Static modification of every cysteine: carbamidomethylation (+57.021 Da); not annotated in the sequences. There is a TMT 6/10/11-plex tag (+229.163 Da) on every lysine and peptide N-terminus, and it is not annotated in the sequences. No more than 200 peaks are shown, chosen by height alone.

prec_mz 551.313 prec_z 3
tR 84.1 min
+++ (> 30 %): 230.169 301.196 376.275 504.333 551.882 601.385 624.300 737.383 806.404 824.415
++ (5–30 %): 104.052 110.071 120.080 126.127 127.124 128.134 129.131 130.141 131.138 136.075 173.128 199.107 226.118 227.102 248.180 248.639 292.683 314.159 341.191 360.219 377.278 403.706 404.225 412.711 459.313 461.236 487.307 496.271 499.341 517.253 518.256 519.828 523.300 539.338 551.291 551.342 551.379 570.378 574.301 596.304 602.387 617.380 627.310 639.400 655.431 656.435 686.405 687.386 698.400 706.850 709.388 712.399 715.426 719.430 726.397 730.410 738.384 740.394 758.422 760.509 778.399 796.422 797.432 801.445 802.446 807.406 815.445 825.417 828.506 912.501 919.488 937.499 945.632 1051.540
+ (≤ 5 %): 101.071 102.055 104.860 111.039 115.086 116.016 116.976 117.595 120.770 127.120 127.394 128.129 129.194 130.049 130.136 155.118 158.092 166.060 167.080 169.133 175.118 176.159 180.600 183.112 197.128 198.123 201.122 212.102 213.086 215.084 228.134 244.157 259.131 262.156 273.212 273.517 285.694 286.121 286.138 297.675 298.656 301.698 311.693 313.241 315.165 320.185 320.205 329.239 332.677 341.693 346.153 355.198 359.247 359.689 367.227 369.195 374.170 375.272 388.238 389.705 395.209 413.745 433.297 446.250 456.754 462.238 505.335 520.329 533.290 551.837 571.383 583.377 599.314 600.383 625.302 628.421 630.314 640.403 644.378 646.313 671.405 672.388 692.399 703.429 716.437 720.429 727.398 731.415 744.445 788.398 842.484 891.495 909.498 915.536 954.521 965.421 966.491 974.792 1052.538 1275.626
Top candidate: ACYLSINPQK
Posterior probability: 99%
PTMs: only the fixed ones
Chemical formula: C68[13C]8H124N16[15N]2O20S
Matched intensity: 52%
Bond coverage: 8 of 9
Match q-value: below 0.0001
Order not fixed by the main ion series: A1-C2
Fragment annotation:
Imm-Q	101.071
tag reporter	126.127
tag reporter	127.120
tag reporter	127.124
tag reporter	128.129
tag reporter	128.134
tag reporter	129.131
tag reporter	130.136
tag reporter	130.141
tag reporter	131.138
Imm-Y	136.075
internal-LS-CO	173.128
internal-LS-H2O	183.112
internal-PQ-CO	198.123
internal-LS	201.122
internal-NP	212.102
internal-PQ	226.118
internal-IN	228.134
tag ion	230.169
y_2-NH3++	244.157
a_1+	273.212
y_3-NH3++	292.683
y_3++	301.196
y_3++ 13C	301.698
internal-SIN	315.165
y_1-NH3+	359.247
y_1+	376.275
y_1+ 13C	377.278
b_2+	461.236
b_2+ 13C	462.238
y_2-NH3+	487.307
y_2+	504.333
y_2+ 13C	505.335
y_3-H2O+	583.377
a_3+	596.304
y_3+	601.385
y_3+ 13C	602.387
b_3+	624.300
b_3+ 13C	625.302
y_4-NH3+	698.400
a_4+	709.388
y_4+	715.426
b_4+	737.383
b_4+ 13C	738.384
a_5+	796.422
a_5+ 13C	797.432
b_5-H2O+	806.404
b_5-H2O+ 13C	807.406
b_5+	824.415
b_5+ 13C	825.417
y_5+	828.506
a_6+	909.498
y_6+	915.536
b_6-H2O+	919.488
b_6+	937.499
b_7+	1051.540
b_7+ 13C	1052.538
Looks chimeric with: HEMLPEFYK [z=3] - b_2+ 496.271, y_2+ 539.338, b_3+ 627.310, y_3+ 686.405, b_4+ 740.394, y_4+ 815.445, y_5+ 912.501, b_6+ 966.491

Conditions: Source species: Felis catus. Recorded for this sample: material: kidney cortex. Protease for the digest: trypsin. Spectra were acquired on Orbitrap Fusion Lumos.